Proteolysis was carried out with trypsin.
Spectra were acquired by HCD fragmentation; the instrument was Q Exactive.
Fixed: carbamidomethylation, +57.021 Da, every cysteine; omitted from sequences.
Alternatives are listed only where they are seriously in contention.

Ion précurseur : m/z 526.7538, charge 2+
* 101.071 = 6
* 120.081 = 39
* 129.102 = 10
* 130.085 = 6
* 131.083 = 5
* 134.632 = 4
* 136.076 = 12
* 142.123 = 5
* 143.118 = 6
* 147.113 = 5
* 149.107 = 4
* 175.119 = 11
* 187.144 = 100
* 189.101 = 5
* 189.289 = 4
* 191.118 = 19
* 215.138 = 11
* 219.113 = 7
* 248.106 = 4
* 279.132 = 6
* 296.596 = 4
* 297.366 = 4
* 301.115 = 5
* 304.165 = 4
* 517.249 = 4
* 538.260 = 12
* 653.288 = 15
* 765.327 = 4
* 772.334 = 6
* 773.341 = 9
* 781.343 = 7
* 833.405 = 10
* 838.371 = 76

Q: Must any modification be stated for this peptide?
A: The answer is no.

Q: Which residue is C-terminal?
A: That is arginine (R).

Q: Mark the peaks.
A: 175.119 -> y1 +R | 304.165 -> y2 +E | 538.260 -> y4 +YA | 653.288 -> y5 +D | 781.343 -> y6 +Q | 838.371 -> y7 +G | 215.138 -> b2 +TL | 187.144 -> a2 | 301.115 -> int(GQD) | 101.071 -> Q immonium | 136.076 -> Y immonium

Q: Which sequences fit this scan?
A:
1. TLGQDYAER [very high, 99%]

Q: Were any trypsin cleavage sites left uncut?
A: None were missed.

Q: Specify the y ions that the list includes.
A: y1, y2, y4, y5, y6 and y7.

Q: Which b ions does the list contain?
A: b2.

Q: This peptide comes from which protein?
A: Prohibitin (LOC112283936, A0A7I4DYE0), residues 166 to 174 (other genes whose proteins hold it: 1).